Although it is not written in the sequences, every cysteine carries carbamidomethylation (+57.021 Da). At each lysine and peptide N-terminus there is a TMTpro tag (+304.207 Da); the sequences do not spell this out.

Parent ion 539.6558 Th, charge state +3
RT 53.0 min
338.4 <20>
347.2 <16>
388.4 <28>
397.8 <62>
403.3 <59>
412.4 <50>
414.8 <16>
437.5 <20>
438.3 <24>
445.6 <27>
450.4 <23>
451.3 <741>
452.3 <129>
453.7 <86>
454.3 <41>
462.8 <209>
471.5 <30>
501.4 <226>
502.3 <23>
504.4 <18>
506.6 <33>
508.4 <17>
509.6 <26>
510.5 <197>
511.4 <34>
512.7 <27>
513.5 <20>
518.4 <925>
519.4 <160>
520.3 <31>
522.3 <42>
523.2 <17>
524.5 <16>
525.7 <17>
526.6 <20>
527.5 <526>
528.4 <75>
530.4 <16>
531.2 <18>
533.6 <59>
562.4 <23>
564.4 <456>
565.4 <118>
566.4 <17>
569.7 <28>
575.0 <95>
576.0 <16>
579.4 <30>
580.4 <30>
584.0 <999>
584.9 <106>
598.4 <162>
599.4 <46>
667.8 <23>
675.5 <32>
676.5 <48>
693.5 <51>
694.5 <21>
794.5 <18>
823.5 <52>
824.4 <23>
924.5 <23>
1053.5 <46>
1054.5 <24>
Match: AQATFTEIK, probability 0.99
PTMs: only the fixed ones
Molecular formula: C61[13C]14H123N13[15N]4O21
Theoretical neutral mass: 1615.9431 Da
Matched intensity: 68%
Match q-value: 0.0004
Taxon: Homo sapiens
Fragment matches:
- b8^2+, 584.0
- b7-18^2+, 518.4
- y1, 451.3
- b7^2+, 527.5
- y2, 564.4
- y1 isotope, 452.3
- y2 isotope, 565.4
- b8-18^2+, 575.0
- b6-18^2+, 453.7
- y4^2+, 397.8
- b5, 823.5
- y3, 693.5
- b5^2+, 412.4
- b7, 1053.5
- y3-18, 675.5
- y5^2+, 471.5
- b7 isotope, 1054.5
- b5 isotope, 824.4
- b6, 924.5
- y3 isotope, 694.5
- y4, 794.5

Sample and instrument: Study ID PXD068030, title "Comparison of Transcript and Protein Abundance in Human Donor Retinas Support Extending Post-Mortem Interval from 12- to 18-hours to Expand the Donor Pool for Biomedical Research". The sample was taken from Homo sapiens. Protease for the digest: trypsin. Measured on Orbitrap Eclipse (CID). The fragment scans are low resolution (about ±0.5 m/z).